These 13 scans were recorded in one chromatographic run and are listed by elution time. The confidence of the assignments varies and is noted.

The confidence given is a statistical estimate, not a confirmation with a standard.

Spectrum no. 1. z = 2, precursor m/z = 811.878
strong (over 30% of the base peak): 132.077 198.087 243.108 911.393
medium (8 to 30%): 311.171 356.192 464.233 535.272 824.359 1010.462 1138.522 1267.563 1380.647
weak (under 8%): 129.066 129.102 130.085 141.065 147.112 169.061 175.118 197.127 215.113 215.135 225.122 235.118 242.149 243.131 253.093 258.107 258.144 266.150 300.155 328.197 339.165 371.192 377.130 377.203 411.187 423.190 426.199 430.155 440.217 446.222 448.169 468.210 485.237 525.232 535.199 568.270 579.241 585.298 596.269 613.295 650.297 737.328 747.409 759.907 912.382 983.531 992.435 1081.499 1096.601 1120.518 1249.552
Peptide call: [Carbamidomethyl]-GQIEGAVSSSDASTEK (0.35) / something unlisted (0.65)
Observed mass: 1621.741 Da
Peaks accounted for: {"internal-GA": 129.066, "y1-H2O+": 129.102, "y1-NH3+": 130.085, "y1+": 147.112, "a2+": 215.113, "internal-IE-H2O": 225.122, "internal-QI": 242.149, "b2+": 243.108, "internal-IE": 243.131, "internal-EGA": 258.107, "y2-H2O+": 258.144, "internal-IEG": 300.155, "a3+": 328.197, "b3-NH3+": 339.165, "b3+": 356.192, "internal-QIE": 371.192, "internal-SSSD": 377.130, "y3+": 377.203, "y4-H2O+": 446.222, "y4+": 464.233, "b4-NH3+": 468.210, "b4+": 485.237, "b5-NH3+": 525.232, "y5+": 535.272, "a6+": 585.298, "b6-NH3+": 596.269, "b6+": 613.295, "y6+": 650.297, "y7+": 737.328, "y8+": 824.359, "y9+": 911.393, "y10+": 1010.462, "y11+": 1081.499, "y12-H2O+": 1120.518, "y12+": 1138.522, "y13-H2O+": 1249.552, "y13+": 1267.563, "y14+": 1380.647}

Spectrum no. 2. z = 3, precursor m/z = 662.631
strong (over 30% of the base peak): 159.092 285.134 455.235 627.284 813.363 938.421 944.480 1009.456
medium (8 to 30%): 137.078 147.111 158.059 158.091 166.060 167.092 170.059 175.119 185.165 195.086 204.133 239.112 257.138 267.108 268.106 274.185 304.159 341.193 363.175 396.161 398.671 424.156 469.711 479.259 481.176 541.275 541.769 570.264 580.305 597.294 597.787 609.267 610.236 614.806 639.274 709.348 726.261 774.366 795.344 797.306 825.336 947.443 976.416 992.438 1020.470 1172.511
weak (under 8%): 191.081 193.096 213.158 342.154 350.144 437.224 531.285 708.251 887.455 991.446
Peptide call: LVEHTENDAYWGDGGHGK at M+1 (0.99)
Calculated mass: 1983.8711 Da; Backbone bonds with an ion: 13 of 17; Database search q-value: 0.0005; Observed mass: 1984.871 Da (M+1 peak); Stretches of unproven order: L1-V2, E3-H4, N7-D8
Peaks accounted for: {"y1+": 147.111, "immonium W": 159.092, "internal-GH-CO": 167.092, "a2+": 185.165, "internal-GH": 195.086, "y2+": 204.133, "b2+": 213.158, "internal-HT": 239.112, "internal-EH": 267.108, "y3+": 341.193, "y8-NH3++": 398.671, "y5+": 455.235, "b8++": 469.711, "b4+": 479.259, "y6+": 570.264, "b5+": 580.305, "y7-H2O+": 609.267, "y7+": 627.284, "b6+": 709.348, "y8-H2O+": 795.344, "y8+": 813.363, "b8+": 938.421, "y9+": 976.416, "b9-H2O+": 991.446, "b9-NH3+": 992.438, "b9+": 1009.456, "b10+": 1172.511}

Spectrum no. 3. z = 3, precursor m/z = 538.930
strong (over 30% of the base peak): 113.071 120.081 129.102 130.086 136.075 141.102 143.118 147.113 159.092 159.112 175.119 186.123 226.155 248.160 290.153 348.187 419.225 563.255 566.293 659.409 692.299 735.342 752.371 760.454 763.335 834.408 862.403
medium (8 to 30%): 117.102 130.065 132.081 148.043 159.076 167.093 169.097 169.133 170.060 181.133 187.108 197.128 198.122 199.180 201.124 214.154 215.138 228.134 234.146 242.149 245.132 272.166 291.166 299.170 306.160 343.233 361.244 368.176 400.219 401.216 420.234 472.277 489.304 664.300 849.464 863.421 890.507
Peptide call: RYQDEAVWFAGGSK at M+1 (0.99)
Calculated mass: 1612.7634 Da; Backbone bonds with an ion: 10 of 13; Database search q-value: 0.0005; Observed mass: 1613.768 Da (M+1 peak); Stretches of unproven order: R1-D4
Peaks accounted for: {"immonium F": 120.081, "y1-H2O+": 129.102, "y1-NH3+": 130.086, "immonium Y": 136.075, "y1+": 147.113, "immonium W": 159.092, "y2+": 234.146, "y3+": 291.166, "y4+": 348.187, "y7-NH3++": 368.176, "y5-H2O+": 401.216, "y5+": 419.225, "a3+": 420.234, "b4+": 563.255, "y6+": 566.293, "a5+": 664.300, "b5+": 692.299, "y7-NH3+": 735.342, "y7+": 752.371, "b6+": 763.335, "y8-NH3+": 834.408, "b7+": 862.403}

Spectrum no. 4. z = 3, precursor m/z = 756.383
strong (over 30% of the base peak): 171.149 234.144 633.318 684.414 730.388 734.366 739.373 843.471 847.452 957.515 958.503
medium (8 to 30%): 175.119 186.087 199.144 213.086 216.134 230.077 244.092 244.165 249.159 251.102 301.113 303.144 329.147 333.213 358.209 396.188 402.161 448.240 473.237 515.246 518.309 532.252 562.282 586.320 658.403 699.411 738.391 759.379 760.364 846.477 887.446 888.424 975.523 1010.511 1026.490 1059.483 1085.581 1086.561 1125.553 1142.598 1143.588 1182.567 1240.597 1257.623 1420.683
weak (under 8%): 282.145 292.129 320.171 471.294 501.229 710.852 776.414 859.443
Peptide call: VVYRPDINQGN[Deamidated]YLTANDVSK (0.90)
Calculated mass: 2266.1230 Da; Backbone bonds with an ion: 15 of 19; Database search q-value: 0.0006; Observed mass: 2266.127 Da; Stretches of unproven order: Y3-R4, P5-D6, S19-K20
Peaks accounted for: {"a2+": 171.149, "internal-QG": 186.087, "b2+": 199.144, "internal-PD": 213.086, "y2-H2O+": 216.134, "internal-ND": 230.077, "y2+": 234.144, "internal-QGN[Deamidated]": 301.113, "internal-YR": 320.171, "internal-NDV": 329.147, "y3+": 333.213, "internal-TAND": 402.161, "y4+": 448.240, "b4+": 518.309, "internal-YRPD": 532.252, "y5+": 562.282, "y6+": 633.318, "b12++": 710.852, "b6+": 730.388, "y7+": 734.366, "b7+": 843.471, "y8+": 847.452, "b8+": 957.515, "y9+": 1010.511, "y18-NH3++": 1026.490, "b9+": 1085.581, "b10+": 1142.598, "y11+": 1182.567, "b11-NH3+": 1240.597, "b11+": 1257.623, "b12+": 1420.683}

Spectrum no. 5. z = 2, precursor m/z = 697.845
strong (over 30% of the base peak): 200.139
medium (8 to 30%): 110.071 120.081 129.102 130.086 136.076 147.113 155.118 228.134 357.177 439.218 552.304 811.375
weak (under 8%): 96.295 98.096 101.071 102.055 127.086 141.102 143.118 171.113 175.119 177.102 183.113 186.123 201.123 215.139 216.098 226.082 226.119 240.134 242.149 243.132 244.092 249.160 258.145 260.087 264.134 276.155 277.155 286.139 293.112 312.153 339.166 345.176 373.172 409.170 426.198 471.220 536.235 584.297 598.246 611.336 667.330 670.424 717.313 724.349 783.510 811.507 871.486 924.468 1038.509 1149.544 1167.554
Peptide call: [Carbamidomethyl]-GLENLSGDLYEK (0.65) / something unlisted (0.35)
Observed mass: 1393.675 Da
Peaks accounted for: {"immonium E": 102.055, "y1-H2O+": 129.102, "y1-NH3+": 130.086, "immonium Y": 136.076, "y1+": 147.113, "internal-LS-H2O": 183.113, "a2+": 200.139, "internal-LS": 201.123, "internal-LE-CO": 215.139, "internal-EN-CO": 216.098, "internal-EN-H2O": 226.082, "b2+": 228.134, "internal-LE": 243.132, "internal-EN": 244.092, "internal-LY-CO": 249.160, "y2-H2O+": 258.145, "internal-SGD": 260.087, "y2+": 276.155, "internal-LY": 277.155, "internal-GDL": 286.139, "internal-YE": 293.112, "b3-H2O+": 339.166, "b3+": 357.177, "internal-LSGD": 373.172, "y3+": 439.218, "b4+": 471.220, "y4+": 552.304, "b5+": 584.297, "y5+": 667.330, "y6+": 724.349, "y7+": 811.375, "y8+": 924.468, "y9+": 1038.509, "y10-H2O+": 1149.544, "y10+": 1167.554}

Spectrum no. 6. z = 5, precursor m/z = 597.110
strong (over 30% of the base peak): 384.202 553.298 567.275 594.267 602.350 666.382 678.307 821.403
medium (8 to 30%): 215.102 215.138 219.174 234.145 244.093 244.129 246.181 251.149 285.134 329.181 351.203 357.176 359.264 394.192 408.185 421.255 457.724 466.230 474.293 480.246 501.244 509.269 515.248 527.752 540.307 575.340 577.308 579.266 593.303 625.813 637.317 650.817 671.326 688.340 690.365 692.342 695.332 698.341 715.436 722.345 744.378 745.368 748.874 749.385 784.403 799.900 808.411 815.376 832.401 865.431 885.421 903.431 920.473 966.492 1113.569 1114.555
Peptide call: KDGVDYHVSADLTGQANHLAATIGADIVK at M+2 (0.95)
Calculated mass: 2978.5098 Da; Backbone bonds with an ion: 14 of 28; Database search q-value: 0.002; Observed mass: 2980.514 Da (M+2 peak); Stretches of unproven order: K1-D2, G3-D5, A10-D11, T13-A20, A21-T22, G24-A25, V28-K29
Peaks accounted for: {"internal-GAD": 244.093, "b2+": 244.129, "y2+": 246.181, "internal-IGAD": 357.176, "y3+": 359.264, "b7++": 408.185, "b8++": 457.724, "y4+": 474.293, "b9++": 501.244, "b5+": 515.248, "b10-H2O++": 527.752, "parent-NH3^5": 593.303, "b11++": 594.267, "y6+": 602.350, "b12++": 650.817, "b6+": 678.307, "b13-H2O++": 692.342, "b20+++": 698.341, "y7+": 715.436, "b7+": 815.376}

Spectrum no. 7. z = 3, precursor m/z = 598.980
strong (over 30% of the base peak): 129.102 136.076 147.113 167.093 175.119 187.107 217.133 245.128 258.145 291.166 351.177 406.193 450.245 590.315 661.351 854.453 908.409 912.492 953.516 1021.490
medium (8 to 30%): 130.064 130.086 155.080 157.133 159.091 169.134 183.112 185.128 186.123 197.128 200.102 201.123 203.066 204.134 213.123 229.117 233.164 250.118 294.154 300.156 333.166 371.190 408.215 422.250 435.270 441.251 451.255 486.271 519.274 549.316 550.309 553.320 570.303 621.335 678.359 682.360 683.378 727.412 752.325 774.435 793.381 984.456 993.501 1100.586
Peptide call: [Carbamidomethyl]-GVHVVEDDLLAALDSGK (0.40) / GVH[Carbamidomethyl]VVEDDLLAALDSGK (0.30) / something unlisted (0.30)
Observed mass: 1793.918 Da
Peaks accounted for (top candidate): {"y1-H2O+": 129.102, "y1-NH3+": 130.086, "y1+": 147.113, "internal-LA-CO": 157.133, "internal-LA": 185.128, "a2+": 186.123, "y2-NH3+": 187.107, "internal-VE-CO": 201.123, "internal-DS": 203.066, "y2+": 204.134, "internal-VE": 229.117, "y3+": 291.166, "internal-ALD": 300.156, "b3-H2O+": 333.166, "b3+": 351.177, "internal-AALD": 371.190, "y4+": 406.193, "a4+": 422.250, "internal-VHVV": 435.270, "b4+": 450.245, "y5+": 519.274, "b5+": 549.316, "y6+": 590.315, "y7+": 661.351, "b6+": 678.359, "y8+": 774.435, "b7+": 793.381, "b8+": 908.409, "a9+": 993.501, "b9+": 1021.490}

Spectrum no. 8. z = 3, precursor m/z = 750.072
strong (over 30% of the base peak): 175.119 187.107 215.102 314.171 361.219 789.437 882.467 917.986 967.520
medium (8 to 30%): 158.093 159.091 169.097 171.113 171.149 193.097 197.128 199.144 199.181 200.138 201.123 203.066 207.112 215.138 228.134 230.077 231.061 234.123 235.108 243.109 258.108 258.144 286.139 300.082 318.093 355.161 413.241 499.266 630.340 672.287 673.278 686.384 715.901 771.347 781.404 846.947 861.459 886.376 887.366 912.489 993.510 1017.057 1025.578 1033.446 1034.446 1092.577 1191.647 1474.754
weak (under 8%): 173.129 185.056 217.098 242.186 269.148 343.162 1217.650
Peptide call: DVVVAADFSSTILSRPIDVSR at M+1 (0.99)
Calculated mass: 2246.1907 Da; Backbone bonds with an ion: 10 of 20; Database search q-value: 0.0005; Observed mass: 2247.194 Da (M+1 peak); Stretches of unproven order: D1-V2, S9-R15, P16-D18, V19-S20
Peaks accounted for: {"y1-NH3+": 158.093, "internal-VA": 171.113, "internal-VV-CO": 171.149, "internal-LS-CO": 173.129, "y1+": 175.119, "a2+": 187.107, "internal-TI-H2O": 197.128, "internal-VV": 199.144, "internal-LS": 201.123, "internal-FS-CO": 207.112, "b2+": 215.102, "internal-TI": 215.138, "internal-FS-H2O": 217.098, "internal-FS": 235.108, "internal-AAD": 258.108, "b3+": 314.171, "y3+": 361.219, "b4+": 413.241, "y6+": 686.384, "y13++": 715.901, "y14++": 789.437, "y15++": 846.947, "y16++": 882.467, "y8-NH3+": 912.489, "y17++": 917.986, "y18++": 967.520, "y19++": 1017.057, "y9-NH3+": 1025.578}

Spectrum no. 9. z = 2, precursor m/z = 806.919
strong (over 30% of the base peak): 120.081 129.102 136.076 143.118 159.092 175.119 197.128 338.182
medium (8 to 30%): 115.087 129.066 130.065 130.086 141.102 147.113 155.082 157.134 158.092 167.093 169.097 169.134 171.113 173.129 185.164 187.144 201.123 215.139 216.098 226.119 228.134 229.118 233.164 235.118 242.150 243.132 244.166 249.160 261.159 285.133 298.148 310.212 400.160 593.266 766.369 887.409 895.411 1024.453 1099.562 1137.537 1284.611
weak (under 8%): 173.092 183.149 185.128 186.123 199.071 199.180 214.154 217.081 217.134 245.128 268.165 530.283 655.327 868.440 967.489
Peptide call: ITLFLEEAELDYR at M+1 (0.99)
Calculated mass: 1610.8192 Da; Backbone bonds with an ion: 8 of 12; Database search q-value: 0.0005; Observed mass: 1611.823 Da (M+1 peak); Stretches of unproven order: I1-T2, A8-D11
Peaks accounted for: {"immonium F": 120.081, "immonium Y": 136.076, "y1-NH3+": 158.092, "y1+": 175.119, "a2+": 187.144, "b2-H2O+": 197.128, "internal-LD-CO": 201.123, "b2+": 215.139, "internal-LD": 229.118, "internal-LF-CO": 233.164, "internal-LE": 243.132, "internal-LF": 261.159, "b3-H2O+": 310.212, "y2+": 338.182, "y6+": 766.369, "y7+": 895.411, "y8+": 1024.453, "y9+": 1137.537, "y10+": 1284.611}

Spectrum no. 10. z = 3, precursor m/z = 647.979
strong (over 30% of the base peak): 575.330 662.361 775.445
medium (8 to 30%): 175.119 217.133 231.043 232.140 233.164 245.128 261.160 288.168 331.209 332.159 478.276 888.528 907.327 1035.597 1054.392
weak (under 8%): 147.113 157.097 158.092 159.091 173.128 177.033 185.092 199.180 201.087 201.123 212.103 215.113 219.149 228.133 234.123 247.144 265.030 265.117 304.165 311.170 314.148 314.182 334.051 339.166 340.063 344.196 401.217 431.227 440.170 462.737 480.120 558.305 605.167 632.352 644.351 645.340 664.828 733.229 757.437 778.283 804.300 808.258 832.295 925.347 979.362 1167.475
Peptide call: AC[Glutathione]AEAGVFLISPFVGR (0.90)
Calculated mass: 1940.9125 Da; Backbone bonds with an ion: 11 of 15; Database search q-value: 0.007; Observed mass: 1940.915 Da; Stretches of unproven order: A1-C2, A3-G6
Peaks accounted for: {"internal-GV": 157.097, "y1-NH3+": 158.092, "internal-IS-CO": 173.128, "y1+": 175.119, "internal-SP": 185.092, "internal-AE": 201.087, "internal-IS": 201.123, "y2-NH3+": 215.113, "internal-PF-CO": 217.133, "internal-VF-CO": 219.149, "internal-AGV": 228.133, "y2+": 232.140, "internal-FL-CO": 233.164, "internal-PF": 245.128, "internal-VF": 247.144, "internal-FL": 261.160, "y5++": 288.168, "internal-GVF": 304.165, "internal-SPF-H2O": 314.148, "y3-NH3+": 314.182, "y3+": 331.209, "internal-SPF": 332.159, "internal-PFV": 344.196, "internal-PFVG": 401.217, "internal-SPFV": 431.227, "y4+": 478.276, "b2+": 480.120, "y5-NH3+": 558.305, "y5+": 575.330, "y6-H2O+": 644.351, "y6-NH3+": 645.340, "y6+": 662.361, "b5-H2O+": 733.229, "y7-H2O+": 757.437, "y7+": 775.445, "b6+": 808.258, "y8+": 888.528, "b7+": 907.327, "y9+": 1035.597, "b8+": 1054.392, "b9+": 1167.475}

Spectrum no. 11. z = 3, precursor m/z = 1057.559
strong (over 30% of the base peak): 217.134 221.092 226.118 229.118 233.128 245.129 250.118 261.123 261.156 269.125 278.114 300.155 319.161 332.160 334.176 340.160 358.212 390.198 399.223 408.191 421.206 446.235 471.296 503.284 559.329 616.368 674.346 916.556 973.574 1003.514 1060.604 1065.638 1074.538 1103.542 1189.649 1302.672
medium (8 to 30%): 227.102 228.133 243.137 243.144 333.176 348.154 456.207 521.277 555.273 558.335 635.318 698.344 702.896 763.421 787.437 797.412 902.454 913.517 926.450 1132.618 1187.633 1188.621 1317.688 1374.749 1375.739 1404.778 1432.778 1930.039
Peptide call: KTLQPLLAAEPGNAWYLDLATDIDLGQNK at M+2 (0.90)
Calculated mass: 3167.6503 Da; Backbone bonds with an ion: 13 of 28; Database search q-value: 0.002; Observed mass: 3169.655 Da (M+2 peak); Stretches of unproven order: K1-Q4, P5-E10, P11-A14, W15-L17, G26-Q27, N28-K29
Peaks accounted for: {"y2-H2O+": 243.144, "y2+": 261.156, "internal-PGN": 269.125, "internal-DLA": 300.155, "internal-PGNA": 340.160, "internal-IDLG": 399.223, "y4+": 446.235, "b4+": 471.296, "y5+": 559.329, "y6+": 674.346, "b14++": 702.896, "y7+": 787.437, "y8+": 902.454, "y9+": 1003.514, "b10+": 1065.638, "y10+": 1074.538, "y11+": 1187.633, "y12+": 1302.672, "b14+": 1404.778}

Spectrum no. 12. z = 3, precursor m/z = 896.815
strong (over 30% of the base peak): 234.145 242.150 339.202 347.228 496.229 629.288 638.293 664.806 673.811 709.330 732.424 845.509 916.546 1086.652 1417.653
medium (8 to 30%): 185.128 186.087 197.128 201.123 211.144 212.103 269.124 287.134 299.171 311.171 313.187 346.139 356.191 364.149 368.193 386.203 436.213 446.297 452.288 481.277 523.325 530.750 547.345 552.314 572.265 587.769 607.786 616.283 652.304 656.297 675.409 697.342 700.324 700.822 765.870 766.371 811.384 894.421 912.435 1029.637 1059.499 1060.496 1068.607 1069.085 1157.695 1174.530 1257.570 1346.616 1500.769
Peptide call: NPFHPFATFDTAALAGLALGQTVLSK at M+1 (0.99)
Calculated mass: 2686.4119 Da; Backbone bonds with an ion: 20 of 25; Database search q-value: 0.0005; Observed mass: 2687.423 Da (M+1 peak); Stretches of unproven order: N1-P2, F3-H4, P5-A7, S25-K26
Peaks accounted for: {"internal-AL": 185.128, "internal-GQ": 186.087, "internal-TV": 201.123, "b2+": 212.103, "y2+": 234.145, "internal-LAG": 242.150, "internal-GQT-H2O": 269.124, "internal-GQT": 287.134, "internal-LGQ": 299.171, "internal-ALAG": 313.187, "internal-TFD-H2O": 346.139, "y3+": 347.228, "internal-TFD": 364.149, "internal-GQTV": 386.203, "y4+": 446.297, "b4+": 496.229, "y5+": 547.345, "b10++": 587.769, "b11-H2O++": 629.288, "b11++": 638.293, "b12-H2O++": 664.806, "b12++": 673.811, "y6+": 675.409, "internal-PFHPFA": 697.342, "b13-H2O++": 700.324, "b13-NH3++": 700.822, "b13++": 709.330, "y7+": 732.424, "b14++": 765.870, "b14++ M+1": 766.371, "b7+": 811.384, "y8+": 845.509, "b8-H2O+": 894.421, "b8+": 912.435, "y9+": 916.546, "y10+": 1029.637, "b9+": 1059.499, "b9+ M+1": 1060.496, "y11+": 1086.652, "y12+": 1157.695, "b10+": 1174.530, "b11-H2O+": 1257.570, "b12+": 1346.616, "b13+": 1417.653}

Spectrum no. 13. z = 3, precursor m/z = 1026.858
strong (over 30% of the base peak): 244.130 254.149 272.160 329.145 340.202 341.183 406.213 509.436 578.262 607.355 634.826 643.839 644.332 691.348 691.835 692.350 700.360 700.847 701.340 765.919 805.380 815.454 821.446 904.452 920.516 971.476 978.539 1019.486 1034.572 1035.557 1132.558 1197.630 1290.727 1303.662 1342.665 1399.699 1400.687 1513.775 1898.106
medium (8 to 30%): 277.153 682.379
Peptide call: [Carbamidomethyl]-VSLIHVDVNYSDLYTGLIDVNLGDMQK (0.50) / VSLIH[Carbamidomethyl]VDVNYSDLYTGLIDVNLGDMQK (0.05) / something unlisted (0.45)
Observed mass: 3077.552 Da
Peaks accounted for (top candidate): {"b2+": 244.130, "internal-TGL-H2O": 254.149, "internal-TGL": 272.160, "internal-DVN": 329.145, "y3+": 406.213, "y5+": 578.262, "b5+": 607.355, "y6+": 691.348, "b12-NH3++": 691.835, "y7+": 805.380, "b7+": 821.446, "y8+": 904.452, "b8+": 920.516, "y9+": 1019.486, "b9+": 1034.572, "y10+": 1132.558, "b10+": 1197.630, "b12+": 1399.699}

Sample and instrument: The sample material stems from Escherichia coli. Proteolysis was carried out with trypsin. These are HCD spectra acquired on Q Exactive.